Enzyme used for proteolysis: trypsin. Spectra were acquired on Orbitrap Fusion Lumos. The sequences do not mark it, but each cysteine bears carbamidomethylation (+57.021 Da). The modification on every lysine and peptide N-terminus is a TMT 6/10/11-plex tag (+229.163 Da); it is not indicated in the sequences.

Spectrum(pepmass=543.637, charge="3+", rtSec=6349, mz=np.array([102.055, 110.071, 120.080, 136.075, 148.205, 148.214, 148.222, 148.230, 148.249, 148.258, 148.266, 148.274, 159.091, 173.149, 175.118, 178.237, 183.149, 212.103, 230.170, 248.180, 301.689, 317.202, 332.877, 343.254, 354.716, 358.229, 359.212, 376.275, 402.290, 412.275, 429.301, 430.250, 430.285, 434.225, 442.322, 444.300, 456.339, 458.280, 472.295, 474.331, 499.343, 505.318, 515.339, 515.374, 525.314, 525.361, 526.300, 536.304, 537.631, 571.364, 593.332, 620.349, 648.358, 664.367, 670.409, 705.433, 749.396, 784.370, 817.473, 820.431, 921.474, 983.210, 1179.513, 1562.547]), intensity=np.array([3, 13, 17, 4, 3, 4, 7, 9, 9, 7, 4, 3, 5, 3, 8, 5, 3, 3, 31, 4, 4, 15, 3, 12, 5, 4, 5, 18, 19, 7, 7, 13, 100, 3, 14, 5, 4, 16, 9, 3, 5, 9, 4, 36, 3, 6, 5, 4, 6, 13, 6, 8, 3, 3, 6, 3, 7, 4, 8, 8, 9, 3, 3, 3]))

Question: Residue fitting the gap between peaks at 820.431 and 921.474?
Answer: The two peaks differ by 101.043; this matches threonine (T), residue mass 101.048.

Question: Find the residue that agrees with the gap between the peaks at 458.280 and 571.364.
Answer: That is a gap of 113.084, so it matches leucine or isoleucine (L/I) (residue mass 113.084).

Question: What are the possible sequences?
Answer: LDLHTAEQAFVR [0.99]

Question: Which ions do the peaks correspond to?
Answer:
102.055	imm(E)
110.071	imm(H)
120.080	imm(F)
175.118	y1
230.170	intact tag
343.254	b1
354.716	b4^2
430.285	a2
458.280	b2
537.631	prec-H2O^3
571.364	b3
620.349	y5
749.396	y6
820.431	y7
921.474	y8

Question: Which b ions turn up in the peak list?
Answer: b1, b2, b3 and b4.